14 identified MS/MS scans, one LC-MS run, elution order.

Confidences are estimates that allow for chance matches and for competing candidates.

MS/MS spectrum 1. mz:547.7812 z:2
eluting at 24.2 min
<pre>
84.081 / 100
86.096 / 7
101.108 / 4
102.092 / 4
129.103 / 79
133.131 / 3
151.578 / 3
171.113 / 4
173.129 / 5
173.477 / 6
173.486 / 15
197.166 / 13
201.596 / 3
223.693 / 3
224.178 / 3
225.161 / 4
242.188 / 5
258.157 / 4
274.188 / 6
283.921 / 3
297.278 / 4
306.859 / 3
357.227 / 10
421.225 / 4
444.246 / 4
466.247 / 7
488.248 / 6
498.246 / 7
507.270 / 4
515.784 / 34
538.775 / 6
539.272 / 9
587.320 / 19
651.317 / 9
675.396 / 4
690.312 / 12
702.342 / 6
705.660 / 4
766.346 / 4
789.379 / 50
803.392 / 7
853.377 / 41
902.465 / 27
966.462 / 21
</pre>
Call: KLSDTEM(ox)RV
Assignment confidence: 99%
Mods: oxidation on M7
Theoretical neutral mass: 1093.5438 Da
Source protein: Metal transporter CNNM1 (CNNM1, Q9NRU3)
Precursor neutral mass: 1093.548 Da
Interpreted peaks: 274.188 is y2 | 421.225 is y3 | 651.317 is y5 | 766.346 is y6 | 853.377 is y7 | 966.462 is y8 | 242.188 is b2 | 444.246 is b4 | 357.227 is y3-CH4SO | 587.320 is y5-CH4SO | 702.342 is y6-CH4SO | 789.379 is y7-CH4SO | 902.465 is y8-CH4SO | 224.178 is b2-H2O | 225.161 is b2-NH3 | 101.108 is a1 | 515.784 is precursor-CH4SO++ | 538.775 is precursor-H2O++ | 539.272 is precursor-NH3++ | 84.081 is immonium K-NH3 | 86.096 is immonium L/I

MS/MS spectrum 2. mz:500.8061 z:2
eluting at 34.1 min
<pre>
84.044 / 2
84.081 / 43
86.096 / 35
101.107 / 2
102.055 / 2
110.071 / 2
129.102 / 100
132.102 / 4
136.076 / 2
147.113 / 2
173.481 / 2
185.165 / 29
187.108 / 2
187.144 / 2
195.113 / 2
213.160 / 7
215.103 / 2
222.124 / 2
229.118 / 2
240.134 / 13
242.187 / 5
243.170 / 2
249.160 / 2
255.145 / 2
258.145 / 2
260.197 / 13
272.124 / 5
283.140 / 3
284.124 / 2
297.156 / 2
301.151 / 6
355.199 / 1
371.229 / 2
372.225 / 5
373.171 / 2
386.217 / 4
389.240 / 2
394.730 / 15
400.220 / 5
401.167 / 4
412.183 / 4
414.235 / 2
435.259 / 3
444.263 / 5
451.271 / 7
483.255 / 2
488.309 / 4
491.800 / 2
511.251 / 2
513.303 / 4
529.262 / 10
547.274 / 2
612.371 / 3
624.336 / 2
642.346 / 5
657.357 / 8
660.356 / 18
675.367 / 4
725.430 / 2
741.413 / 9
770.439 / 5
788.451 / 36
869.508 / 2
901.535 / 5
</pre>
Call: VLKGDVEKL
Assignment confidence: 99%
Mods: none
Theoretical neutral mass: 999.5964 Da
Source protein: Actin-related protein 2 (ACTR2, P61160)
Precursor neutral mass: 999.598 Da
Interpreted peaks: 132.102 is y1 | 260.197 is y2 | 389.240 is y3 | 488.309 is y4 | 660.356 is y6 | 788.451 is y7 | 394.730 is y7++ | 901.535 is y8 | 451.271 is y8++ | 213.160 is b2 | 513.303 is b5 | 612.371 is b6 | 741.413 is b7 | 869.508 is b8 | 435.259 is b8++ | 242.187 is y2-H2O | 243.170 is y2-NH3 | 371.229 is y3-H2O | 642.346 is y6-H2O | 770.439 is y7-H2O | 386.217 is y7-NH3++ | 185.165 is a2 | 491.800 is precursor-H2O++ | 187.108 is internal-DV-CO | 215.103 is internal-DV | 229.118 is internal-VE | 240.134 is internal-EK-H2O | 258.145 is internal-EK | 272.124 is internal-GDV | 301.151 is internal-KGD | 400.220 is internal-KGDV | 401.167 is internal-GDVE | 414.235 is internal-LKGD | 84.044 is immonium E-H2O | 84.081 is immonium K-NH3 | 86.096 is immonium L/I | 101.107 is immonium K | 102.055 is immonium E

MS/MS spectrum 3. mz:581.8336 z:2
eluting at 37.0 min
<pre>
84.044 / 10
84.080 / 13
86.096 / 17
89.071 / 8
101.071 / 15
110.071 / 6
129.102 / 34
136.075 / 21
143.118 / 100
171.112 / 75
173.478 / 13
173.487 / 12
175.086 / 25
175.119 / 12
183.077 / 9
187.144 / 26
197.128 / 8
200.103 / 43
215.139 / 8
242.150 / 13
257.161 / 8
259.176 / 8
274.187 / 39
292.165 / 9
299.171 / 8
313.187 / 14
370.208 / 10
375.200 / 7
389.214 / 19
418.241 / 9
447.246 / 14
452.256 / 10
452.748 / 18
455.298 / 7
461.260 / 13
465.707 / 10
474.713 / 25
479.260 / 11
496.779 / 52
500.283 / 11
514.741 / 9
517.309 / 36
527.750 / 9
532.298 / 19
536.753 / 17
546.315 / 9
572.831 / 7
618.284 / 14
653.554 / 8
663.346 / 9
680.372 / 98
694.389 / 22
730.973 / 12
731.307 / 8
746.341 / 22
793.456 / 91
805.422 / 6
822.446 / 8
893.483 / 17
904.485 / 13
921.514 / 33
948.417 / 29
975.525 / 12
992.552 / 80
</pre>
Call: AVAQLYKDRV
Assignment confidence: 99%
Mods: none
Theoretical neutral mass: 1161.6506 Da
Source protein: HUWE1-associated protein modifying stress responses 1 (HAPSTR1, Q14CZ0)
Precursor neutral mass: 1161.653 Da
Interpreted peaks: 274.187 is y2 | 389.214 is y3 | 517.309 is y4 | 680.372 is y5 | 793.456 is y6 | 921.514 is y7 | 461.260 is y7++ | 992.552 is y8 | 496.779 is y8++ | 546.315 is y9++ | 171.112 is b2 | 242.150 is b3 | 370.208 is b4 | 257.161 is y2-NH3 | 500.283 is y4-NH3 | 663.346 is y5-NH3 | 904.485 is y7-NH3 | 452.256 is y7-H2O++ | 452.748 is y7-NH3++ | 975.525 is y8-NH3 | 143.118 is a2 | 572.831 is precursor-H2O++ | 200.103 is internal-AQ | 292.165 is internal-YK | 299.171 is internal-VAQ | 313.187 is internal-AQL | 84.044 is immonium Q-NH3 | 84.080 is immonium K-NH3 | 86.096 is immonium L/I | 101.071 is immonium Q | 136.075 is immonium Y

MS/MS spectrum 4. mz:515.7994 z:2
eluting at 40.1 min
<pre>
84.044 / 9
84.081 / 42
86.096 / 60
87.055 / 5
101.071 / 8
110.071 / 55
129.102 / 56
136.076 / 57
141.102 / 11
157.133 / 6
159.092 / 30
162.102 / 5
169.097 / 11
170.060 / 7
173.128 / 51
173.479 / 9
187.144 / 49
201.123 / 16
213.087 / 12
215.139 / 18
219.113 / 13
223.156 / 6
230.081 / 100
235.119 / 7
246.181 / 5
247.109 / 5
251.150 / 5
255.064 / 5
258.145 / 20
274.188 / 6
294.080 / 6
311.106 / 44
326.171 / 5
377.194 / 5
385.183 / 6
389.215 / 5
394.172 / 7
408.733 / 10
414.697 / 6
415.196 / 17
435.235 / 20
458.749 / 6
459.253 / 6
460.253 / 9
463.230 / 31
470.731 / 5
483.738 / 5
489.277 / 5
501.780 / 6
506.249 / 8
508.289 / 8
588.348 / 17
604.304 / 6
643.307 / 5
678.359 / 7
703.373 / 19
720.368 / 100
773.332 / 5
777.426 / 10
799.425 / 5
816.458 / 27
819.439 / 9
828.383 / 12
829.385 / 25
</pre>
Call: TLLDKADRV
Assignment confidence: 99%
Mods: none
Theoretical neutral mass: 1029.5819 Da
Source protein: E3 ubiquitin-protein ligase UBR4 (UBR4, Q5T4S7)
Precursor neutral mass: 1029.584 Da
Interpreted peaks: 274.188 is y2 | 389.215 is y3 | 460.253 is y4 | 588.348 is y5 | 703.373 is y6 | 816.458 is y7 | 408.733 is y7++ | 215.139 is b2 | 799.425 is y7-NH3 | 187.144 is a2 | 84.081 is immonium K-NH3 | 86.096 is immonium L/I
Probable second peptide in the scan: YM(ox)PDLHPAA [z=2] - 258.145 is y3 | 311.106 is b2 | 508.289 is y5 | 720.368 is y7 | 773.332 is b6

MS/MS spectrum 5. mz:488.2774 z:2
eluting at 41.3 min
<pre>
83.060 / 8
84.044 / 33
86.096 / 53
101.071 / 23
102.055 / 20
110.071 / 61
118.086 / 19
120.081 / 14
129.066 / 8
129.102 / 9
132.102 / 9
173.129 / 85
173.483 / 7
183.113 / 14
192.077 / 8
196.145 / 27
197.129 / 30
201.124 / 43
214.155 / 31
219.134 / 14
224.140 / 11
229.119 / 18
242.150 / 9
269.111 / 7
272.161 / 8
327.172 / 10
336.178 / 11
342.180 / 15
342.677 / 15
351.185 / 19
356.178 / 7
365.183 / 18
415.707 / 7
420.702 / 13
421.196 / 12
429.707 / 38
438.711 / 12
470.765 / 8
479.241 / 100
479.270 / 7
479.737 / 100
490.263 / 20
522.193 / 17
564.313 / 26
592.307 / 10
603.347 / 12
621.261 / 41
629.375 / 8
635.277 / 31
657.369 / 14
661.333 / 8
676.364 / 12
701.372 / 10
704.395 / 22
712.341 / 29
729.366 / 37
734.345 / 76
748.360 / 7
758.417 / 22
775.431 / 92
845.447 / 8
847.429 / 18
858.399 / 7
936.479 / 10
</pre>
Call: TVATLSERV
Assignment confidence: 99%
Mods: none
Theoretical neutral mass: 974.5397 Da
Source protein: Trifunctional purine biosynthetic protein adenosine-3 (GART, P22102)
Precursor neutral mass: 974.540 Da
Interpreted peaks: 118.086 is y1 | 490.263 is y4 | 603.347 is y5 | 704.395 is y6 | 775.431 is y7 | 201.124 is b2 | 272.161 is b3 | 183.113 is b2-H2O | 173.129 is a2 | 479.270 is precursor-H2O++ | 84.044 is immonium E-H2O | 86.096 is immonium L/I | 102.055 is immonium E

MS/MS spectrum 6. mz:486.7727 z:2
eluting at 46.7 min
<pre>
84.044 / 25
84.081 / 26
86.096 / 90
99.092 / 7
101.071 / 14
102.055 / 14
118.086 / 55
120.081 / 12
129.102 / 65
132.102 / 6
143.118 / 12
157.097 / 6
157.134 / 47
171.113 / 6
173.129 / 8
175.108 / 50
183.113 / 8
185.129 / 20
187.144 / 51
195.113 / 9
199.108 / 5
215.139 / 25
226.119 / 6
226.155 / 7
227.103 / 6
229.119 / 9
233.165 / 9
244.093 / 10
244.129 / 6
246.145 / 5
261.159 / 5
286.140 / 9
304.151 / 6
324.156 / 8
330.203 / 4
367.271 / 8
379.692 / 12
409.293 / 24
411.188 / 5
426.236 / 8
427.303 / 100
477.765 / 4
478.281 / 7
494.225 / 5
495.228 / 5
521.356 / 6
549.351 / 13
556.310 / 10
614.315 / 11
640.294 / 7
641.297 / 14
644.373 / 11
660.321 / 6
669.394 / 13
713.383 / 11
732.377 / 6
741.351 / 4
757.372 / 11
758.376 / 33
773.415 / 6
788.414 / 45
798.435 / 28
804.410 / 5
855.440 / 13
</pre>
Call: AIKDQLEGV
Assignment confidence: 99%
Mods: none
Theoretical neutral mass: 971.5288 Da
Source protein: Reticulophagy regulator 1 (RETREG1, Q9H6L5)
Precursor neutral mass: 971.531 Da
Interpreted peaks: 118.086 is y1 | 175.108 is y2 | 304.151 is y3 | 660.321 is y6 | 788.414 is y7 | 185.129 is b2 | 556.310 is b5 | 669.394 is b6 | 798.435 is b7 | 157.097 is y2-H2O | 286.140 is y3-H2O | 157.134 is a2 | 477.765 is precursor-H2O++ | 84.044 is immonium E-H2O | 84.081 is immonium K-NH3 | 86.096 is immonium L/I | 101.071 is immonium Q | 102.055 is immonium E

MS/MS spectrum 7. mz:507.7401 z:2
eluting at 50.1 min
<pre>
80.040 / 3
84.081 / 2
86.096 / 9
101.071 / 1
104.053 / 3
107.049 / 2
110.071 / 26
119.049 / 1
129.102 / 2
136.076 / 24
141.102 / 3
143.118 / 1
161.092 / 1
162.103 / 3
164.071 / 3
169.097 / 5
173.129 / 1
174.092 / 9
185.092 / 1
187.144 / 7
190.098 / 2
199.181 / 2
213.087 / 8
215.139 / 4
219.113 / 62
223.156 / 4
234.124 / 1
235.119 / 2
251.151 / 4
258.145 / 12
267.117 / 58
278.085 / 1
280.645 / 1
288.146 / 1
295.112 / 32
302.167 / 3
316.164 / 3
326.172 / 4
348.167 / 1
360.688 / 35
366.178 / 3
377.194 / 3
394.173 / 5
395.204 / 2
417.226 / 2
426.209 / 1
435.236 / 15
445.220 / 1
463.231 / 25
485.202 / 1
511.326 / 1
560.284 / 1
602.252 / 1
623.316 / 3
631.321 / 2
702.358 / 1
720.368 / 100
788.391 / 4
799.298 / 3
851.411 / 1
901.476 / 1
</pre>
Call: YMPDLHPAA
Assignment confidence: 99%
Mods: none
Theoretical neutral mass: 1013.4641 Da
Source protein: Cbp/p300-interacting transactivator 2 (CITED2, Q99967)
Precursor neutral mass: 1013.466 Da
Interpreted peaks: 161.092 is y2 | 258.145 is y3 | 395.204 is y4 | 623.316 is y6 | 720.368 is y7 | 360.688 is y7++ | 851.411 is y8 | 426.209 is y8++ | 295.112 is b2 | 377.194 is y4-H2O | 702.358 is y7-H2O | 267.117 is a2 | 141.102 is internal-PA-CO | 169.097 is internal-PA | 185.092 is internal-PD-CO | 213.087 is internal-PD | 223.156 is internal-LH-CO | 235.119 is internal-HP | 251.151 is internal-LH | 326.172 is internal-PDL | 366.178 is internal-DLH | 463.231 is internal-PDLH | 560.284 is internal-PDLHP | 631.321 is internal-PDLHPA | 86.096 is immonium L/I | 104.053 is immonium M | 110.071 is immonium H | 136.076 is immonium Y

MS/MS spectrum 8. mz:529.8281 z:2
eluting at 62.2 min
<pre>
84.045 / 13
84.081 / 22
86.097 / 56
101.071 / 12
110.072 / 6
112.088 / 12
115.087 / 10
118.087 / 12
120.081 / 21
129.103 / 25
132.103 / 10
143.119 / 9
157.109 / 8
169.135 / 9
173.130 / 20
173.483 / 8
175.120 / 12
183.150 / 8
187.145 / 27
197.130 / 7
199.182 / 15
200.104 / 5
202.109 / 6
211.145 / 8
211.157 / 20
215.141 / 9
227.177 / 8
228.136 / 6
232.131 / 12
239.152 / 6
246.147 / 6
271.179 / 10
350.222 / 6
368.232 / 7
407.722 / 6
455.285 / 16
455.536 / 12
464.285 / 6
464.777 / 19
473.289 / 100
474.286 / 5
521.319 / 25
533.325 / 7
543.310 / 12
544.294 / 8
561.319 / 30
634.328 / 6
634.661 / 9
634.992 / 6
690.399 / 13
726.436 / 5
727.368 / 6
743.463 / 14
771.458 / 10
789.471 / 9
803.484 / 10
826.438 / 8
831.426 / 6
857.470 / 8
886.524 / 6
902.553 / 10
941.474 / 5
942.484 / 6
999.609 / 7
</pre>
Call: RVFASPLRL
Assignment confidence: 99%
Mods: none
Theoretical neutral mass: 1057.6396 Da
Source protein: Zinc finger protein 580 (ZNF580, Q9UK33)
Precursor neutral mass: 1057.642 Da
Interpreted peaks: 132.103 is y1 | 803.484 is y7 | 902.553 is y8 | 474.286 is b4 | 561.319 is b5 | 771.458 is b7 | 464.285 is b8++ | 271.179 is y2-NH3 | 239.152 is b2-NH3 | 543.310 is b5-H2O | 544.294 is b5-NH3 | 533.325 is a5 | 743.463 is a7 | 521.319 is precursor-NH3++ | 86.097 is immonium L/I | 112.088 is immonium R-NH3 | 120.081 is immonium F

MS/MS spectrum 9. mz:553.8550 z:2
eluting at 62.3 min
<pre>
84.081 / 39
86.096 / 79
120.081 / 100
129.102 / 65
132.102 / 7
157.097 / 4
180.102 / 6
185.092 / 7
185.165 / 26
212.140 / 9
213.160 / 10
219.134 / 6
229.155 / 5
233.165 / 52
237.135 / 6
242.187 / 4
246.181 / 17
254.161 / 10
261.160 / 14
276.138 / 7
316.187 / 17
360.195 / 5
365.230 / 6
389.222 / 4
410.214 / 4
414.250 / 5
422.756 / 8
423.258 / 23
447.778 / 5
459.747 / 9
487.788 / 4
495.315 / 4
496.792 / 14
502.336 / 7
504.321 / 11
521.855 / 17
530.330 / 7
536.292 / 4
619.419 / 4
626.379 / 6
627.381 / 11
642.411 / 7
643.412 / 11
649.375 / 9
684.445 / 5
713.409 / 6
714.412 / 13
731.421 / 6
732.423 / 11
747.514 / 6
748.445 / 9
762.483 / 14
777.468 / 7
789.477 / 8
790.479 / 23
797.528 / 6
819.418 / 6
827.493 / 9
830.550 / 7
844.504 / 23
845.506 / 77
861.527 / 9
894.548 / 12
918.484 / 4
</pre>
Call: VLM(ox)KLFIKV
Assignment confidence: 99%
Mods: oxidation on M3
Theoretical neutral mass: 1105.6933 Da
Source protein: HEAT repeat-containing protein 1 (HEATR1, Q9H583)
Precursor neutral mass: 1105.695 Da
Interpreted peaks: 246.181 is y2 | 619.419 is y5 | 747.514 is y6 | 894.548 is y7 | 447.778 is y7++ | 504.321 is y8++ | 213.160 is b2 | 360.195 is b3 | 748.445 is b6 | 861.527 is b7 | 495.315 is b8++ | 229.155 is y2-NH3 | 830.550 is y7-CH4SO | 684.445 is b6-CH4SO | 731.421 is b6-NH3 | 797.528 is b7-CH4SO | 844.504 is b7-NH3 | 422.756 is b7-NH3++ | 185.165 is a2 | 521.855 is precursor-CH4SO++ | 389.222 is internal-LM(ox)K | 502.336 is internal-KLFI | 536.292 is internal-M(ox)KLF | 84.081 is immonium K-NH3 | 86.096 is immonium L/I | 120.081 is immonium F

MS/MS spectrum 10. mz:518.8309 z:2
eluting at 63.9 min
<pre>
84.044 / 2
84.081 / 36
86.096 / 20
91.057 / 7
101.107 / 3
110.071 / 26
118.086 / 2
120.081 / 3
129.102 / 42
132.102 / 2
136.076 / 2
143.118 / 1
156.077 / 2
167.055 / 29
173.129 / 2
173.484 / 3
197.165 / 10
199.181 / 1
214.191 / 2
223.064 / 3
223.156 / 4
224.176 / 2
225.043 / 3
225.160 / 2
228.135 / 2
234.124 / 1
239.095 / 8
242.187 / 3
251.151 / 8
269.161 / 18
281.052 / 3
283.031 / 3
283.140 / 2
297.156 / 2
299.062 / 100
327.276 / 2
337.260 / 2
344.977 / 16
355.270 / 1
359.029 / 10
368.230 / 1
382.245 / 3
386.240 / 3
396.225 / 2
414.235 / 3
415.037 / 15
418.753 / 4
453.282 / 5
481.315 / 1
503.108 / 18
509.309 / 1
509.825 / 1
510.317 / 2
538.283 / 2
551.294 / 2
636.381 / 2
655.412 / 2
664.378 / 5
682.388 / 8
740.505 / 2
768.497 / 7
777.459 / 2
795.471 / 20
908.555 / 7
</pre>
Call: KILGGSVLHL
Assignment confidence: 99%
Mods: none
Theoretical neutral mass: 1035.6441 Da
Source protein: Ubiquitin-like protein NEDD8 (NEDD8, Q15843)
Precursor neutral mass: 1035.647 Da
Interpreted peaks: 132.102 is y1 | 269.161 is y2 | 382.245 is y3 | 481.315 is y4 | 682.388 is y7 | 795.471 is y8 | 908.555 is y9 | 242.187 is b2 | 355.270 is b3 | 655.412 is b7 | 768.497 is b8 | 453.282 is b9++ | 251.151 is y2-H2O | 664.378 is y7-H2O | 777.459 is y8-H2O | 224.176 is b2-H2O | 225.160 is b2-NH3 | 337.260 is b3-H2O | 101.107 is a1 | 214.191 is a2 | 327.276 is a3 | 740.505 is a8 | 509.825 is precursor-H2O++ | 510.317 is precursor-NH3++ | 228.135 is internal-LGG | 84.081 is immonium K-NH3 | 86.096 is immonium L/I | 110.071 is immonium H

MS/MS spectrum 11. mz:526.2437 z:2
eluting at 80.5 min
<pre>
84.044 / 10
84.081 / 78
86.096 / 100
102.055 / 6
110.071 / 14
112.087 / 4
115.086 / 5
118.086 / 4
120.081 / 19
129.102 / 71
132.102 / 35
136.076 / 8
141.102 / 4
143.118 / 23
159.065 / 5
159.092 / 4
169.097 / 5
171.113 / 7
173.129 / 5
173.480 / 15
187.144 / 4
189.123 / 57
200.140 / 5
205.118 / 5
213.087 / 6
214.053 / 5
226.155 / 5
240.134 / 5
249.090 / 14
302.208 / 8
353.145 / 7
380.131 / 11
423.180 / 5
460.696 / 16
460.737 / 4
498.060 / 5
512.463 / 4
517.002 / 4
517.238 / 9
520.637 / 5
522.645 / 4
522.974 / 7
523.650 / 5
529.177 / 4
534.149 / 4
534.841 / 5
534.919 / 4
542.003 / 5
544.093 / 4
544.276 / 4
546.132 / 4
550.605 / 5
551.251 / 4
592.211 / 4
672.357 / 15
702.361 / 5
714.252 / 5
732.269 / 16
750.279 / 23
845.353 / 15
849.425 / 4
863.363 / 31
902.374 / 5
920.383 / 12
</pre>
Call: TM(ox)MPDGTLGL
Assignment confidence: 95%
Mods: oxidation on M2
Theoretical neutral mass: 1050.4726 Da
Source protein: Non-POU domain-containing octamer-binding protein (NONO, Q15233)
Precursor neutral mass: 1050.473 Da
Interpreted peaks: 132.102 is y1 | 189.123 is y2 | 302.208 is y3 | 672.357 is y7 | 249.090 is b2 | 380.131 is b3 | 592.211 is b5 | 750.279 is b7 | 863.363 is b8 | 920.383 is b9 | 171.113 is y2-H2O | 732.269 is b7-H2O | 845.353 is b8-H2O | 902.374 is b9-H2O | 517.238 is precursor-H2O++ | 213.087 is internal-PD | 86.096 is immonium L/I

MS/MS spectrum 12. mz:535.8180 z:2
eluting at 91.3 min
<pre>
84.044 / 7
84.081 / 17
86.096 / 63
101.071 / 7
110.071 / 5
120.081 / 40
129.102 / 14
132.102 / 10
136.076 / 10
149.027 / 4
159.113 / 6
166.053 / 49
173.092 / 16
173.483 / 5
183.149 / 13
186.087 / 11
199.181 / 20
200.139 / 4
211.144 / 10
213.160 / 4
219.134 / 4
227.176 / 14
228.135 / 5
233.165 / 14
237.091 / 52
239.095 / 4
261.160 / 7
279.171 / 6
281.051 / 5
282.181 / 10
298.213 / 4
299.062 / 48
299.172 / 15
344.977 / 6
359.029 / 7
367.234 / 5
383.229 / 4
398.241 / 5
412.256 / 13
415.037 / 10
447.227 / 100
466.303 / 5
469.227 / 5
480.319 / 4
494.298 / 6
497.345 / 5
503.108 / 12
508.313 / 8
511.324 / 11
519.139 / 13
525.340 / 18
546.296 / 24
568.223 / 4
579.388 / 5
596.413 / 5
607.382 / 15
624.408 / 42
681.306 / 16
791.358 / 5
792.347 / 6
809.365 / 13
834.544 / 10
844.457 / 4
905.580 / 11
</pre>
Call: LLANIVPIAM(ox)
Assignment confidence: 99%
Mods: oxidation on M10
Theoretical neutral mass: 1069.6206 Da
Source protein: NADH-ubiquinone oxidoreductase chain 4L (MT-ND4L, P03901)
Precursor neutral mass: 1069.621 Da
Interpreted peaks: 166.053 is y1 | 237.091 is y2 | 447.227 is y4 | 546.296 is y5 | 844.457 is y8 | 227.176 is b2 | 298.213 is b3 | 412.256 is b4 | 525.340 is b5 | 624.408 is b6 | 834.544 is b8 | 905.580 is b9 | 173.092 is y2-CH4SO | 383.229 is y4-CH4SO | 508.313 is b5-NH3 | 607.382 is b6-NH3 | 199.181 is a2 | 497.345 is a5 | 596.413 is a6 | 183.149 is internal-PI-CO | 186.087 is internal-AN | 200.139 is internal-NI-CO | 211.144 is internal-PI | 213.160 is internal-IV | 228.135 is internal-NI | 282.181 is internal-PIA | 299.172 is internal-LAN | 398.241 is internal-ANIV | 86.096 is immonium L/I

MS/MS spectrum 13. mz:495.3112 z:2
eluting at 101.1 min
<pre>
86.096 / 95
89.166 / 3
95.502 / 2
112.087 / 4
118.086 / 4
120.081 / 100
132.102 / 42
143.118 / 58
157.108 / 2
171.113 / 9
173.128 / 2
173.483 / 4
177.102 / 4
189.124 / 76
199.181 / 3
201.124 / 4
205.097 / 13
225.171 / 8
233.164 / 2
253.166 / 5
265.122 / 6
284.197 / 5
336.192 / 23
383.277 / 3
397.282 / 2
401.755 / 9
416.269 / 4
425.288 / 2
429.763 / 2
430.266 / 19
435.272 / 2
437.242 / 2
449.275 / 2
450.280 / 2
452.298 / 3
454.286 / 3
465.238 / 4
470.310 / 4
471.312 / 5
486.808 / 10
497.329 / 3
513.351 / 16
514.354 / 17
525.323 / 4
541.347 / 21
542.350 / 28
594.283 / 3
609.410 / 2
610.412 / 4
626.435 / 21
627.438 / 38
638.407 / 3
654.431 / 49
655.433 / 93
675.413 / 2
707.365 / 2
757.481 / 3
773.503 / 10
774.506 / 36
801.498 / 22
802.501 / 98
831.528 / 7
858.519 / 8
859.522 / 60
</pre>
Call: RLLSALFGI
Assignment confidence: 99%
Mods: none
Theoretical neutral mass: 988.6070 Da
Source protein: Caveolin-1 (CAV1, Q03135)
Precursor neutral mass: 988.608 Da
Interpreted peaks: 132.102 is y1 | 189.124 is y2 | 336.192 is y3 | 449.275 is y4 | 383.277 is b3 | 470.310 is b4 | 541.347 is b5 | 654.431 is b6 | 801.498 is b7 | 858.519 is b8 | 429.763 is b8++ | 253.166 is b2-NH3 | 452.298 is b4-H2O | 513.351 is a5 | 626.435 is a6 | 773.503 is a7 | 173.128 is internal-LS-CO | 177.102 is internal-FG-CO | 201.124 is internal-LS | 205.097 is internal-FG | 86.096 is immonium L/I | 112.087 is immonium R-NH3 | 120.081 is immonium F
Probable second peptide in the scan: GLLLESIM(ox)V [z=2] - 118.086 is y1 | 171.113 is b2 | 265.122 is y2 | 284.197 is b3 | 397.282 is b4 | 465.238 is y4 | 594.283 is y5 | 707.365 is y6

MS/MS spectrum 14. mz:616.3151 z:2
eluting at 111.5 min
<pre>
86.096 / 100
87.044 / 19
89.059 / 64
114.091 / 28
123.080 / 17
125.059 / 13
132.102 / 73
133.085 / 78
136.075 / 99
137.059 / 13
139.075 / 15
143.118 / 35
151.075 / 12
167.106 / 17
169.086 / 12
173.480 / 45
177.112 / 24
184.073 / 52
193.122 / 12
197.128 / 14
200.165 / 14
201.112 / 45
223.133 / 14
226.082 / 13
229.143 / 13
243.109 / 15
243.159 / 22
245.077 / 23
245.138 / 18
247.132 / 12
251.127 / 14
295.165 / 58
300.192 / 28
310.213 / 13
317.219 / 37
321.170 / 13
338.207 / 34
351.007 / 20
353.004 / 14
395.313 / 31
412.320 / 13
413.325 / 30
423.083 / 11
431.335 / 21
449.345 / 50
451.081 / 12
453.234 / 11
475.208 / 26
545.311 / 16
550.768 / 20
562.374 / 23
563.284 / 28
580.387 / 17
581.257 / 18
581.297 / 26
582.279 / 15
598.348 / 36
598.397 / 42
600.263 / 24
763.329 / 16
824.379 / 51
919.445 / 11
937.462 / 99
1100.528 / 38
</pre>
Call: (pyro)-QLIDENQLYL
Assignment confidence: 99%
Mods: cyclisation to pyroglutamate on the N-terminus
Theoretical neutral mass: 1230.6132 Da
Source protein: Tubulin-specific chaperone E (TBCE, Q15813)
Precursor neutral mass: 1230.616 Da
Interpreted peaks: 132.102 is y1 | 295.165 is y2 | 338.207 is b3 | 453.234 is b4 | 582.279 is b5 | 824.379 is b7 | 937.462 is b8 | 1100.528 is b9 | 114.091 is y1-H2O | 919.445 is b8-H2O | 197.128 is a2 | 310.213 is a3 | 86.096 is immonium L/I | 136.075 is immonium Y

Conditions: The specimen is from Homo sapiens. Conditions of this sample: run type: fraction series; strain: SK-N-MC expressing HLA-A*02:01; material: cells; health: Ewing sarcoma; treatment: interferon gamma; dose: 100 IU/mL; time: 24 h; extract: HLA class I peptides (bb7.2 immunoprecipitation); fraction: 5. Undigested sample; no protease applied. How were the spectra acquired? On Orbitrap Fusion, using HCD.